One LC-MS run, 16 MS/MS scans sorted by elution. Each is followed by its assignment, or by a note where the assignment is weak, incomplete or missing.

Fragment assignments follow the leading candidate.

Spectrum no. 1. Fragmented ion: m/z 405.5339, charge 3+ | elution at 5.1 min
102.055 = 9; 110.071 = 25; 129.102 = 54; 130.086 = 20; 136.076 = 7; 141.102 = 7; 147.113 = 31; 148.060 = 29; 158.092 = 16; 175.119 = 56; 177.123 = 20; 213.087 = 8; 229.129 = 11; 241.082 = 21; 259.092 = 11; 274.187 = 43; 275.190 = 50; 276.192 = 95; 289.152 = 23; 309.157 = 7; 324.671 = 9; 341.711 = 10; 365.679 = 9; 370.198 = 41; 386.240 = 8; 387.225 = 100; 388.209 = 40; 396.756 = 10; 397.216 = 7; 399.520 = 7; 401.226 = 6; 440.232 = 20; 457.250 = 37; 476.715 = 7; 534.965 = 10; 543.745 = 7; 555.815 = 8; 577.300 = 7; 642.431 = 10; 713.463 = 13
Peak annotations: no ion series assigned
Top candidate: no reliable match

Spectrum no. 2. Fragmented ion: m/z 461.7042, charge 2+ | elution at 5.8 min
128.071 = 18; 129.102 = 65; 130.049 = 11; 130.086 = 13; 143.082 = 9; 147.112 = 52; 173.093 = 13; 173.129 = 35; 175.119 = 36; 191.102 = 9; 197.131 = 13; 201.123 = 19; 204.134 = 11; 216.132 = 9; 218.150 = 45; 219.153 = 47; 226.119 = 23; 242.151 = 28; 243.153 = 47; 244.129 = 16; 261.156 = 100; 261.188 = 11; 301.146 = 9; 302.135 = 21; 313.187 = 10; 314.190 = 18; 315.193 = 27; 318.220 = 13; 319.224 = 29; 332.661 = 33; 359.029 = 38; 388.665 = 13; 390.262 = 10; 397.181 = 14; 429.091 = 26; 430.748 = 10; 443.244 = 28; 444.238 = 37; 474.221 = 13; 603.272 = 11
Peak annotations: no ion series assigned
Top candidate: no peptide assigned

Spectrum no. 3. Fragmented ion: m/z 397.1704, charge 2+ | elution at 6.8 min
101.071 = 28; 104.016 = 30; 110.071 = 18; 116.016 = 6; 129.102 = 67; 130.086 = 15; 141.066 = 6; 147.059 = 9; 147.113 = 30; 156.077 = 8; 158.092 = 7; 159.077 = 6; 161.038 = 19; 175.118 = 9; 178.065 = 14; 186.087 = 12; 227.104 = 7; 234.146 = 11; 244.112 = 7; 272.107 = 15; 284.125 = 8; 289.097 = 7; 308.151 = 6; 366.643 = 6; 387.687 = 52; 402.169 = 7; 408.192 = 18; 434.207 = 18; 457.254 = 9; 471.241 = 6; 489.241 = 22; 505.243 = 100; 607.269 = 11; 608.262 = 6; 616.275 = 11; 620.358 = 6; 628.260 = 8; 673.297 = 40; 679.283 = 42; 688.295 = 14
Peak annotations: no ion series assigned
Top candidate: unassigned

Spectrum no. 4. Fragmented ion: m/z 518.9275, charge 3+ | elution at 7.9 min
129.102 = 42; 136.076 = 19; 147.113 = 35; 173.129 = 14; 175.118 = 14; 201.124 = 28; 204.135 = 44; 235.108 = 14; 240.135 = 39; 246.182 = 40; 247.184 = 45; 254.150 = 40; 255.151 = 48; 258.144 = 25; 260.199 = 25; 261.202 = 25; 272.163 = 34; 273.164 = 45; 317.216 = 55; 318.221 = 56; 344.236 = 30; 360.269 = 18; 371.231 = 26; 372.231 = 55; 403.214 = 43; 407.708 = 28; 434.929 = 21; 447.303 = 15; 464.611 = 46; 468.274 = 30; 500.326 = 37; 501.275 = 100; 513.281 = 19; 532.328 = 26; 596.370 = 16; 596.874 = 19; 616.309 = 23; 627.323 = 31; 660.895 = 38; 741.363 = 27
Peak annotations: y1 +R = 175.118; y4 +PQT = 501.275; y5 +D = 616.309; y7^2 +PT = 407.708; b4 = 513.281; b5 +N = 627.323; b6 +N = 741.363
Top candidate: QRVENNPTDPQTR, 90%
Calculated mass: 1553.7546 Da
Precursor error: +3.9 ppm

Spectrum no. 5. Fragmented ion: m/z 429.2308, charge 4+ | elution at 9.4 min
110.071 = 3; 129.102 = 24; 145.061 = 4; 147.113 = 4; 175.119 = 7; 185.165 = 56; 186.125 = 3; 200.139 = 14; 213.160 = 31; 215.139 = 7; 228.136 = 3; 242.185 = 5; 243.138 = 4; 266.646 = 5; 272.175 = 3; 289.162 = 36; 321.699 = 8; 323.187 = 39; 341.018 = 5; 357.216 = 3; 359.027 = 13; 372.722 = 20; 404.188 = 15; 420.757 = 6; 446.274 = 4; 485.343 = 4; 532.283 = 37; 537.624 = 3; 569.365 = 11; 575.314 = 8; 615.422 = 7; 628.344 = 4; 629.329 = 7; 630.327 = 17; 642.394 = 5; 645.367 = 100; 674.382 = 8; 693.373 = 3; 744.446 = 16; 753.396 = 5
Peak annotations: no ion series assigned
Top candidate: not identified

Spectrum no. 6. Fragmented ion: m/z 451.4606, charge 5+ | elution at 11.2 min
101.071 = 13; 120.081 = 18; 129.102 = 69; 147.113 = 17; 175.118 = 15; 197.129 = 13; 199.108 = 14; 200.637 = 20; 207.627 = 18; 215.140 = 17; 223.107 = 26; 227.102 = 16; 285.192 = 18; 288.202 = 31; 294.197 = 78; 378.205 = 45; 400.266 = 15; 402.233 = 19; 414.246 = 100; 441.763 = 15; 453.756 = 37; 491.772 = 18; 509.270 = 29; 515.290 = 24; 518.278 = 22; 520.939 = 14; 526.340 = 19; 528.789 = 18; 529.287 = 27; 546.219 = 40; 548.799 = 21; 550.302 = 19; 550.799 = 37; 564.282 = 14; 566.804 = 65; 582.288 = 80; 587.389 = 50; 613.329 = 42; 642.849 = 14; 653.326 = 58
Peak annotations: no ion series assigned
Top candidate: unknown

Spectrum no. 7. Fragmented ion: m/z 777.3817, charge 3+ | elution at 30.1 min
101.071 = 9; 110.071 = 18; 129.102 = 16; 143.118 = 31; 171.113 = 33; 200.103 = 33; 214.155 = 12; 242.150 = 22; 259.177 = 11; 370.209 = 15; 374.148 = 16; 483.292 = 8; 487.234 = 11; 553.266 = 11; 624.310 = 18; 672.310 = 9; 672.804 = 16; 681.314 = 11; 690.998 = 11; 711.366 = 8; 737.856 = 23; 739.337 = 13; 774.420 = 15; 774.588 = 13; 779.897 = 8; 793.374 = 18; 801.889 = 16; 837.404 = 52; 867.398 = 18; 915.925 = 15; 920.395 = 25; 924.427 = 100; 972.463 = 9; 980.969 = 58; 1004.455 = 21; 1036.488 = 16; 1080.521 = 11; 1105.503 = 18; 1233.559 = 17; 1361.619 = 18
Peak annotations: no ion series assigned
Top candidate: none found

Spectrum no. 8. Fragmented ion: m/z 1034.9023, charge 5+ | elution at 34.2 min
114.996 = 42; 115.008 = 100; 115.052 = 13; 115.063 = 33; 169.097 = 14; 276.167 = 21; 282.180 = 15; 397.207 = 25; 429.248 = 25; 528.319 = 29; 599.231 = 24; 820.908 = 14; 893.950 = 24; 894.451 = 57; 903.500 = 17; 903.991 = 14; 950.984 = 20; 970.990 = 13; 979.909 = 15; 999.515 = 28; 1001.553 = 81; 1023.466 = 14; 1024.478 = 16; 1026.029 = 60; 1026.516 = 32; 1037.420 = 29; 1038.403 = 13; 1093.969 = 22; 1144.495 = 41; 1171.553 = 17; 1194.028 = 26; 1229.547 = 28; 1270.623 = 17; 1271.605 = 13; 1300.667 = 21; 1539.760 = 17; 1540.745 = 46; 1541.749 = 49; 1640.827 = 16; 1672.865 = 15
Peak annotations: no ion series assigned
Top candidate: unassigned

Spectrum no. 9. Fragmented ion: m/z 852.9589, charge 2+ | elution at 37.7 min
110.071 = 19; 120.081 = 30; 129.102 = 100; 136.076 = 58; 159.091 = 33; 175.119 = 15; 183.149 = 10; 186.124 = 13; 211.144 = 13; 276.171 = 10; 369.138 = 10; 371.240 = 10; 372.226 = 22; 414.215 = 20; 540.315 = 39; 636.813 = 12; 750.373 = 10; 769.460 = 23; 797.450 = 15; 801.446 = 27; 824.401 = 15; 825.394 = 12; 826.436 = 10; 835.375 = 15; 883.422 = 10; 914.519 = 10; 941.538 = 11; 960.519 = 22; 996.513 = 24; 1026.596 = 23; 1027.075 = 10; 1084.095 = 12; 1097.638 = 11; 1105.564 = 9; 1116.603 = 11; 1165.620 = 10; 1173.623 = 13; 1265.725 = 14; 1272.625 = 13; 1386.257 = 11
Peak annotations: y1 +R = 175.119; b2 +KG = 186.124; F immonium = 120.081
Top candidate: KGESVAQADFRILDR, 35%
Looks chimeric with: EGDLRSPAGIFELGGVYGTVPAPQK [z=3] - y3 = 372.226; y5 = 540.315; y8 = 797.450; b9 = 883.422; y9 = 960.519; b10 = 996.513; y11 = 1116.603; y12 = 1173.623; b12 = 1272.625

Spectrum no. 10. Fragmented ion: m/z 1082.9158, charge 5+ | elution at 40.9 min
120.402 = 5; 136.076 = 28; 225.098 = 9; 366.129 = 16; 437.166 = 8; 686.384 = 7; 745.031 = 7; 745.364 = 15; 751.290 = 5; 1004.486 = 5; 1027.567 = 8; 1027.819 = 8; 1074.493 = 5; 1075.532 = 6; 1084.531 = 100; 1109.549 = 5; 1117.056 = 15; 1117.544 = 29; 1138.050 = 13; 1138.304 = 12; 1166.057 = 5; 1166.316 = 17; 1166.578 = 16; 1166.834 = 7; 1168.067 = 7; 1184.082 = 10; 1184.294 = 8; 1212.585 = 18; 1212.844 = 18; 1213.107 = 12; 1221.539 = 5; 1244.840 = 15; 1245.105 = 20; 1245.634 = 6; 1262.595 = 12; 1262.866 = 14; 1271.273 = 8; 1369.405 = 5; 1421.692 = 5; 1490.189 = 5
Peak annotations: no ion series assigned
Top candidate: none found

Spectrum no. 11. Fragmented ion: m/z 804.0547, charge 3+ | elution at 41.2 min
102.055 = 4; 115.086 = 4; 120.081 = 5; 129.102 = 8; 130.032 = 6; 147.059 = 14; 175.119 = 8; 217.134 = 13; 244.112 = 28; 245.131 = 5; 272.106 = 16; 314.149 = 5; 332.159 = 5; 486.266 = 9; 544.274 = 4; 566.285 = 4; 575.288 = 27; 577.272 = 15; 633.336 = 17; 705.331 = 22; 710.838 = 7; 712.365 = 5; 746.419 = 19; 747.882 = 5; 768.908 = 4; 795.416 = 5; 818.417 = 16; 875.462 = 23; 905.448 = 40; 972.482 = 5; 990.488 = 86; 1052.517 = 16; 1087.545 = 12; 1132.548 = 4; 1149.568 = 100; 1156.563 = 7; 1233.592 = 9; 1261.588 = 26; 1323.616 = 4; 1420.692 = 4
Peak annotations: no ion series assigned
Top candidate: unidentified

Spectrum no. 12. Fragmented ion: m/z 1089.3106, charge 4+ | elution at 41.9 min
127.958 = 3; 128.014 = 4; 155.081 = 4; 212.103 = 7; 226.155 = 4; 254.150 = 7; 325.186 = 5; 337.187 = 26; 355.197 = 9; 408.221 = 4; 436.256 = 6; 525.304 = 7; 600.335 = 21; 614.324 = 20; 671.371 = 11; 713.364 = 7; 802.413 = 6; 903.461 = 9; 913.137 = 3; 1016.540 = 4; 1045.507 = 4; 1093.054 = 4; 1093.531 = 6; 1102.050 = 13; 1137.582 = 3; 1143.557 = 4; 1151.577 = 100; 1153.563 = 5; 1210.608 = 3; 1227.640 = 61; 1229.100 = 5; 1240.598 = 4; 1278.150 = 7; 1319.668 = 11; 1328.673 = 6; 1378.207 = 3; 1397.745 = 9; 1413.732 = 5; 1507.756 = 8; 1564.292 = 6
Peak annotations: no ion series assigned
Top candidate: no confident match

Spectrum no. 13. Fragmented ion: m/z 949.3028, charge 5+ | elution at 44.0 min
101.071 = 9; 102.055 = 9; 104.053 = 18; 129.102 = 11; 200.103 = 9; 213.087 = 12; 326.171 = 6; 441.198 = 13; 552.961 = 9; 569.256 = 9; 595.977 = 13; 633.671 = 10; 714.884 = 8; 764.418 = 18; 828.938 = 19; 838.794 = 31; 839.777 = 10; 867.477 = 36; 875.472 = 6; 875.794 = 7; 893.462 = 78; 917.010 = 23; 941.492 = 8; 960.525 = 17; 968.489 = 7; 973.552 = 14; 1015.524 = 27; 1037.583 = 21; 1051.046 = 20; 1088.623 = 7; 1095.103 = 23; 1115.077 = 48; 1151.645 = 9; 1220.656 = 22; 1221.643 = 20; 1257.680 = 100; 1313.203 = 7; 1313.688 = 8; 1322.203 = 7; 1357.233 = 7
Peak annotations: no ion series assigned
Top candidate: unknown

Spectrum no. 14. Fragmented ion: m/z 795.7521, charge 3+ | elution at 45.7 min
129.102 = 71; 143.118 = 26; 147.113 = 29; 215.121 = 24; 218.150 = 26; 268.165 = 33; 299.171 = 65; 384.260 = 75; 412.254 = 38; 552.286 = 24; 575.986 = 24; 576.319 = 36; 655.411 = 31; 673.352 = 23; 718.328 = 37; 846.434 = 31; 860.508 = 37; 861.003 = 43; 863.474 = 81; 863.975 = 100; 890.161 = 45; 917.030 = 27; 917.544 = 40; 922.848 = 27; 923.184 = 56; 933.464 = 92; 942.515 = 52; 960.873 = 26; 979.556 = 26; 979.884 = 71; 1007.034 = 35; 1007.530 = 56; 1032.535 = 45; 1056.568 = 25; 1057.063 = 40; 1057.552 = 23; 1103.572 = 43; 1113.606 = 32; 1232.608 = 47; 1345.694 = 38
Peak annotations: no ion series assigned
Top candidate: unknown
Part of the spectrum fits: AGLGLVDAKKLVEGTPAVILEAVSKDEANAAK [z=4] - y1 = 147.113; y2 = 218.150; b4 = 299.171; b5 = 412.254; y8 = 846.434; y9 = 933.464; y10 = 1032.535; y11 = 1103.572; y12 = 1232.608; y13 = 1345.694

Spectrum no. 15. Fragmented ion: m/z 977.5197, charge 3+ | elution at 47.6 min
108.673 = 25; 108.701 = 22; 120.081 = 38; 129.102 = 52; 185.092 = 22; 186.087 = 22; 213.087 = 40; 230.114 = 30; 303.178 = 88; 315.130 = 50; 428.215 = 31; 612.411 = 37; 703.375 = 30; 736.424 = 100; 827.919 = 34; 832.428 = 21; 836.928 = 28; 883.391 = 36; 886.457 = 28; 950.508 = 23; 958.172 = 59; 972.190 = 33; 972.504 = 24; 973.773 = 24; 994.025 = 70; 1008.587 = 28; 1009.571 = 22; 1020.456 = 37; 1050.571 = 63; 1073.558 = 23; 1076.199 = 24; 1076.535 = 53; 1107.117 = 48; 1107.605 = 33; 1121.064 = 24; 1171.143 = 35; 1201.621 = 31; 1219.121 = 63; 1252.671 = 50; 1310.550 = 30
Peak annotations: no ion series assigned
Top candidate: none found

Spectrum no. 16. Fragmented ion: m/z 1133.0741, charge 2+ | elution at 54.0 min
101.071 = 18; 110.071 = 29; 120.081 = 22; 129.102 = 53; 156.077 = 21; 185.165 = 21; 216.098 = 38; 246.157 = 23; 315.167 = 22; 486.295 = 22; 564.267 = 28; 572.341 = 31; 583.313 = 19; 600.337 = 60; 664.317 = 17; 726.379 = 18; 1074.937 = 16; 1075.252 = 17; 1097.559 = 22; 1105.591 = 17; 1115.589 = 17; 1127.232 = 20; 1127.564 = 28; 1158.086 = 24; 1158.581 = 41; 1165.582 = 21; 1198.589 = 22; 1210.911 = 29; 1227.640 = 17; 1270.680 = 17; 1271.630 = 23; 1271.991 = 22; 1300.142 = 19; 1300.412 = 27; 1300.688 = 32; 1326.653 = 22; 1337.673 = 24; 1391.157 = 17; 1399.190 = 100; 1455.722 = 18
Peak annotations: no ion series assigned
Top candidate: unknown

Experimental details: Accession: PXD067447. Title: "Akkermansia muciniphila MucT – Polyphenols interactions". The sample comes from Akkermansia muciniphila ATCC BAA-835. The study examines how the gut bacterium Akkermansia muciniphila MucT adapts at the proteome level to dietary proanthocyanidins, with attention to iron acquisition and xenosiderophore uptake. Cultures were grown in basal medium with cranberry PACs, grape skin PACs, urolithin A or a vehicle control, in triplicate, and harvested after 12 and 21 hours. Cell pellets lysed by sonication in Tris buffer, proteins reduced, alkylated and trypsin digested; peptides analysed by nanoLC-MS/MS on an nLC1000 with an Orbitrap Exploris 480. Conditions of this sample: strain: MucT (ATCC BAA-835); material: cells; medium: basal medium; treatment: vehicle control; time: 12 h. The digesting enzyme was trypsin. Mass spectrometer: Orbitrap Exploris 480. Fragmentation method: HCD.